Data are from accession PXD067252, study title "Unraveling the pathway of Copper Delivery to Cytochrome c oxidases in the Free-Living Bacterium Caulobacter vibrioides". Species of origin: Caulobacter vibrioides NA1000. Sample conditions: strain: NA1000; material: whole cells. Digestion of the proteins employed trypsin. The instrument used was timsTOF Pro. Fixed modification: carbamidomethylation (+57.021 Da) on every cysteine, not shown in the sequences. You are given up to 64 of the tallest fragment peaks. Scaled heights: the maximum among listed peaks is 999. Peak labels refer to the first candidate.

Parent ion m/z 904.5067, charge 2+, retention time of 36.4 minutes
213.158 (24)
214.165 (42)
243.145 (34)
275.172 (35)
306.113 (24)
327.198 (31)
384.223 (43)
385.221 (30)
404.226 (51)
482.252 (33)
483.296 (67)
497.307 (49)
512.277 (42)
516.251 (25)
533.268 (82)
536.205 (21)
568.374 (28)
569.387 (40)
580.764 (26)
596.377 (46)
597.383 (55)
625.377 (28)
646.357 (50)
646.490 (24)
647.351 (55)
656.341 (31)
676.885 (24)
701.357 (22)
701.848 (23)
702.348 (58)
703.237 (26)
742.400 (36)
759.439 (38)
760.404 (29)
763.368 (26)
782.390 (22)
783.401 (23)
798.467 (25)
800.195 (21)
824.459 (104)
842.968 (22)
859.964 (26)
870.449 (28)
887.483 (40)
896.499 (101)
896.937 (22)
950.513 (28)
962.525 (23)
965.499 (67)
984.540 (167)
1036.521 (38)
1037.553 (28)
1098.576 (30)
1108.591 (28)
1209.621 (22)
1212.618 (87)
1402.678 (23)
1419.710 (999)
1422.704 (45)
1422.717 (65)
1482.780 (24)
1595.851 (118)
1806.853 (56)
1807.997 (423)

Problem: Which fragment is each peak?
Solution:
ion	m/z
b2+	213.158
y3+	404.226
b6+	497.307
y4-NH3+	516.251
y4+	533.268
b7+	596.377
y5+	646.357
y12-H2O++	647.351
y6-NH3+	742.400
y6+	759.439
b10+	824.459
y7+	887.483
y8+	984.540
y9+	1098.576
y11+	1212.618
y15+	1482.780
y16+	1595.851
precursor+	1807.997

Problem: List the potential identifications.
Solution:
1. VIIGGGVGGNPQLLEQTR - 99%

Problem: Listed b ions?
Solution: b2, b6, b7 and b10.

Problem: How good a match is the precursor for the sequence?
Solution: The theoretical value, m/z 904.5049, yields a relative error of +2.0 ppm.